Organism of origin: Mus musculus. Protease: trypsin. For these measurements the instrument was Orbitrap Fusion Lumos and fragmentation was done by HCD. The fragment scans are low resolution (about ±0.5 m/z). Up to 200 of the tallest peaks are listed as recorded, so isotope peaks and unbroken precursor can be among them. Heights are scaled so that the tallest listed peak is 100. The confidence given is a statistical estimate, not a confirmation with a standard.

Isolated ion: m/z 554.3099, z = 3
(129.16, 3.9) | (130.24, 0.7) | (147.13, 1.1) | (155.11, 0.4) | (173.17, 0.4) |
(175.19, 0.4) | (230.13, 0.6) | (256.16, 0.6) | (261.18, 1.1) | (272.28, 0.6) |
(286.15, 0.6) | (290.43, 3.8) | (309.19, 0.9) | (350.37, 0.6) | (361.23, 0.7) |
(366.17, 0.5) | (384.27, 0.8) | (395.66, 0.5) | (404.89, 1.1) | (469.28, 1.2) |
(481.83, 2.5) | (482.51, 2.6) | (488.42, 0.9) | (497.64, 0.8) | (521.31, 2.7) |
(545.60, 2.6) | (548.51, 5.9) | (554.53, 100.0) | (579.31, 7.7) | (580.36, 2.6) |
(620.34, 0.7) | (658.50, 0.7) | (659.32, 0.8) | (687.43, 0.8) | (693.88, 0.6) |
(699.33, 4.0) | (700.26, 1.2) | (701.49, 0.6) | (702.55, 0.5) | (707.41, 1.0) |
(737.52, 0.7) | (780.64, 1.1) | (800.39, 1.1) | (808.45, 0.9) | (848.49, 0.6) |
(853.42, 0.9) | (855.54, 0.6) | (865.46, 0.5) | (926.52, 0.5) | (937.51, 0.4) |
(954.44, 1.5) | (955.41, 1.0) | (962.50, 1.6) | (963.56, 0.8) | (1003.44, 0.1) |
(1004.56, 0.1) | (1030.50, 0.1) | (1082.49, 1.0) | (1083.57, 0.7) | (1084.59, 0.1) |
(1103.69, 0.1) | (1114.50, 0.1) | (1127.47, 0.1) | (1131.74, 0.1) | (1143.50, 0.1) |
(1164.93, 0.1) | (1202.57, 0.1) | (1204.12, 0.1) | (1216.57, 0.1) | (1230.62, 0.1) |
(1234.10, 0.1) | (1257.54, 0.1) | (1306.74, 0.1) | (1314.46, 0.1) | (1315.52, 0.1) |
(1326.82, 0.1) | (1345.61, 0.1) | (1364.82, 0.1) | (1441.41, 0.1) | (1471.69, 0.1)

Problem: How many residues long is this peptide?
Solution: 15 residues long.

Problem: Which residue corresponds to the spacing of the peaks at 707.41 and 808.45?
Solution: Peak-to-peak difference 101.04; matches threonine (T), residue mass 101.05.

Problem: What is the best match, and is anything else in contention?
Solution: TRSPEQPGTKPPLPR, firm, 99%

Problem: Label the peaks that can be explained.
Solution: 173.17 -> b(3)(2+) | 175.19 -> y(1) | 230.13 -> a(2) | 272.28 -> y(2) | 286.15 -> b(5)(2+) | 290.43 -> y(5)(2+) | 350.37 -> b(6)(2+) | 395.66 -> y(7)-H2O(2+) | 404.89 -> y(7)(2+) | 481.83 -> y(9)(2+) | 545.60 -> y(10)(2+) | 548.51 -> parent-H2O(3+) | 579.31 -> y(5) | 580.36 -> y(5) 13C | 659.32 -> y(12)(2+) | 699.33 -> b(6) | 700.26 -> b(6) 13C | 707.41 -> y(6) | 780.64 -> y(14)(2+) | 808.45 -> y(7) | 848.49 -> y(8)-NH3 | 853.42 -> b(8) | 865.46 -> y(8) | 937.51 -> b(9)-NH3 | 954.44 -> b(9) | 955.41 -> b(9) 13C | 962.50 -> y(9) | 963.56 -> y(9) 13C | 1082.49 -> b(10) | 1083.57 -> b(10) 13C

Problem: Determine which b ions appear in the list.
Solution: b3, b5, b6, b8, b9 and b10.

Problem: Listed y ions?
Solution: y1, y2, y5, y6, y7, y8, y9, y10, y12 and y14.